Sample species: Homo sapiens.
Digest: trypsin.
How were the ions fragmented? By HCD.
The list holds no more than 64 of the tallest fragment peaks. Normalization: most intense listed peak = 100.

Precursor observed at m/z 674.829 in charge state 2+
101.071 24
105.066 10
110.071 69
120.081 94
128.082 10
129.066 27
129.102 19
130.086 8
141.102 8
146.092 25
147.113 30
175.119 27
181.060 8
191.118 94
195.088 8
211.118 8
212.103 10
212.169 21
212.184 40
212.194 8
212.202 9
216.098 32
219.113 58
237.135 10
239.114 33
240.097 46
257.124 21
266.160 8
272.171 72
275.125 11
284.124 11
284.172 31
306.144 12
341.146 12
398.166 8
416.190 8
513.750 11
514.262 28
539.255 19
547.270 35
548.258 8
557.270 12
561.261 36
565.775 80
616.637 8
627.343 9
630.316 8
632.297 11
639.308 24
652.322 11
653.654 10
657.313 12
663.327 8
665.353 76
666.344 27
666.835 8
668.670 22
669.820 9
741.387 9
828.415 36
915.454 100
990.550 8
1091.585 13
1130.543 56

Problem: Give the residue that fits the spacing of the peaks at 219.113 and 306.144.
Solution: The separation is 87.031, consistent with serine (S) at residue mass 87.032.

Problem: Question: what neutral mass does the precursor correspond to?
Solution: 1347.643 Da, found by subtracting 1.00728 from the m/z and multiplying the difference by 2.

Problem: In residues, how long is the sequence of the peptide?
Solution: 12 residues long.

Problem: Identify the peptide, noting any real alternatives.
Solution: AFSQSSNLTEHK 0.99

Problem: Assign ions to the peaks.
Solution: 101.071 Q immonium | 110.071 H immonium | 120.081 F immonium | 129.102 y1-H2O | 130.086 y1-NH3 | 147.113 y1 | 191.118 a2 | 216.098 internal SQ | 219.113 b2 | 266.160 y2-H2O | 284.172 y2 | 306.144 b3 | 416.190 b4-H2O | 513.750 y9-NH3 2+ | 514.262 y4 | 565.775 y10 2+ | 627.343 y5 | 639.308 y11 2+ | 741.387 y6 | 828.415 y7 | 915.454 y8 | 1130.543 y10

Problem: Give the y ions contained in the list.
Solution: y1, y2, y4, y5, y6, y7, y8, y10 and y11.